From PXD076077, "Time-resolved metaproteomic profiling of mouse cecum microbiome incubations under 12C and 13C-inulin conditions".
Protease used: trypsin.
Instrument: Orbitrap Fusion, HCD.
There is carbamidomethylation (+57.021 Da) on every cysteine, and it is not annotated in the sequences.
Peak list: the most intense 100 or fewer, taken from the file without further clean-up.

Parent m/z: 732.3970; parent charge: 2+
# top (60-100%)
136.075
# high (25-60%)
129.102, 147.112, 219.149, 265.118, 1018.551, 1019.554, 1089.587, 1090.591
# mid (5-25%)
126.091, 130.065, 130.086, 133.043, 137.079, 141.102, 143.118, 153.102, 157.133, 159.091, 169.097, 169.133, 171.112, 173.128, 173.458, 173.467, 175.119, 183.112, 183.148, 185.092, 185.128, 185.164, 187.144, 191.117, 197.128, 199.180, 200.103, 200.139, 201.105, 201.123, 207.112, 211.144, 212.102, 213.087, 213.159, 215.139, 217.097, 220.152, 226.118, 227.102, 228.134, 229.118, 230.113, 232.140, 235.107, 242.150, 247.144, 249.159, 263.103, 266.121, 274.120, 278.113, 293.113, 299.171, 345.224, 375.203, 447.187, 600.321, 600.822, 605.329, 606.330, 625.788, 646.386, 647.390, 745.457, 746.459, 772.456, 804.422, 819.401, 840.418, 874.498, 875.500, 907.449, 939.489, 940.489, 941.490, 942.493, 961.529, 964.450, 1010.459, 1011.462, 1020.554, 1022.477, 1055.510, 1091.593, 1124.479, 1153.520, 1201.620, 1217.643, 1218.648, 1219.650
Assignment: FVQAGSEVSTLLGR
Probability: 99%
Modifications: none | Molecular formula: C64H106N18O21 | Mass error: +1.0 ppm | Share of listed intensity explained: 32% | Bonds covered: 10 of 13
Peak annotations:
- 175.119: y1
- 232.140: y2
- 345.224: y3
- 646.386: y6
- 745.457: y7
- 874.498: y8
- 961.529: y9
- 1018.551: y10
- 1089.587: y11
- 1217.643: y12
- 247.144: b2
- 375.203: b3
- 600.321: y12-H2O(2+)
- 219.149: a2
- 299.171: int(VQA)
- 220.152: a2 M+1
- 600.822: y12-H2O(2+) M+1
- 647.390: y6 M+1
- 746.459: y7 M+1
- 875.500: y8 M+1
- 1019.554: y10 M+1
- 1020.554: y10 M+2
- 1090.591: y11 M+1
- 1091.593: y11 M+2
- 1218.648: y12 M+1
- 1219.650: y12 M+2